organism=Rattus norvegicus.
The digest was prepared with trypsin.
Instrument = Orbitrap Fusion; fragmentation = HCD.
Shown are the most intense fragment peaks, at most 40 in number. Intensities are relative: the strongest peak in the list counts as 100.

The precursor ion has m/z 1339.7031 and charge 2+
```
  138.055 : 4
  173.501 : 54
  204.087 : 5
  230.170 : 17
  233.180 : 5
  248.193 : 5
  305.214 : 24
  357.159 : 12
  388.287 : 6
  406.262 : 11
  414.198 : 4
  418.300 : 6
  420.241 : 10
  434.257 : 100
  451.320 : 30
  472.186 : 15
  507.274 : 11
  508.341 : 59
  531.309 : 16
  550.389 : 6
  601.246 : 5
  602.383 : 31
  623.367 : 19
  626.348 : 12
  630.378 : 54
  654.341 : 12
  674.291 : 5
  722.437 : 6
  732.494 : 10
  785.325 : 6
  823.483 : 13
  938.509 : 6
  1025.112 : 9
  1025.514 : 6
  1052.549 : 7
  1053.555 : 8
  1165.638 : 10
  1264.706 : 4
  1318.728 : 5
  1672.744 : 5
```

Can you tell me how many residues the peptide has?
Length: 19 residues.

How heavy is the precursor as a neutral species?
Evaluating 2 × (m/z − 1.00728) gives 2677.392 Da.

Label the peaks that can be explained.
mz,ion
451.320,y1 +K[TMTpro]
508.341,y2 +G
623.367,y3 +D
722.437,y4 +V
823.483,y5 +T
938.509,y6 +D
1052.549,y7 +N
1165.638,y8 +L
1264.706,y9 +V
434.257,b1 +[TMTpro]-E
531.309,b2 +P
630.378,b3 +V
406.262,a1
602.383,a3
357.159,int. PMQ
472.186,int. PMQD
305.214,whole tag
1053.555,y7 M+1

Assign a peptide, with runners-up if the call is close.
[TMTpro]-EPVPMQDQGQVLNDTVDGK[TMTpro]
Match confidence: almost certain, 99%

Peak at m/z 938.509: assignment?
At m/z 938.509 the ion is y6, which denotes the last 6 residues (DTVDGK), charge 1+.

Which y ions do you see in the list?
y1, y2, y3, y4, y5, y6, y7, y8 and y9.